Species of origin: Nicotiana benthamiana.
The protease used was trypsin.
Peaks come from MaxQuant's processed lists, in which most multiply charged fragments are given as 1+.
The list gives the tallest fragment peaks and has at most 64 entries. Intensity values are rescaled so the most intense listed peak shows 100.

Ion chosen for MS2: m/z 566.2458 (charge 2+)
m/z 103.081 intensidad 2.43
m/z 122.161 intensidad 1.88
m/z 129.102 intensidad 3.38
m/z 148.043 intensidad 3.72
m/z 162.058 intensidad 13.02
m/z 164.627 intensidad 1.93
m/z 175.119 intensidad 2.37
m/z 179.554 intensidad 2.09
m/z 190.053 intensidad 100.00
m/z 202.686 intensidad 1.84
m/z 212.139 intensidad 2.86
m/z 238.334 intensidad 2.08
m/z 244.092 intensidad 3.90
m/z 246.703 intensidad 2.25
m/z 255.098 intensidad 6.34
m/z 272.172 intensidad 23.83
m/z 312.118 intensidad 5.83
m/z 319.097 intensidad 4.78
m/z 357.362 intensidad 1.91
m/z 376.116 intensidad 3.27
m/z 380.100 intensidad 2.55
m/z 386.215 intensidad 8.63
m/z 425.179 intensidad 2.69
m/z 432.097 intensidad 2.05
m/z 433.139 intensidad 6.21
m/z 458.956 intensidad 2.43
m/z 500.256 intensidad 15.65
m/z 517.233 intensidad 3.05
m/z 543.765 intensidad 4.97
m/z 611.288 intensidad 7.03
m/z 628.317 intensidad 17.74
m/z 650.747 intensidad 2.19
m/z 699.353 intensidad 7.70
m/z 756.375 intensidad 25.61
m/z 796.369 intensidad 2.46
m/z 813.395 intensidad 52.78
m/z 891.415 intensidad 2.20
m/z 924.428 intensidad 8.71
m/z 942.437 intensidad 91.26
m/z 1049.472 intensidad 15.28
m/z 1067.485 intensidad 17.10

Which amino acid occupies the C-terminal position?
Arginine, R.

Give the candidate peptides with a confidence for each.
[Acetyl]-M[Oxidation]EGGAQNNPR
Match probability: 0.99

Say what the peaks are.
a1: 162.058
y1: 175.119
b1: 190.053
EGG internal: 244.092
b2-CH4SO: 255.098
y2: 272.172
b3-CH4SO: 312.118
b2: 319.097
b3: 376.116
y3: 386.215
b4: 433.139
y4: 500.256
y5-NH3: 611.288
y5: 628.317
y6: 699.353
y7: 756.375
y8-NH3: 796.369
y8: 813.395
y9-H2O: 924.428
y9: 942.437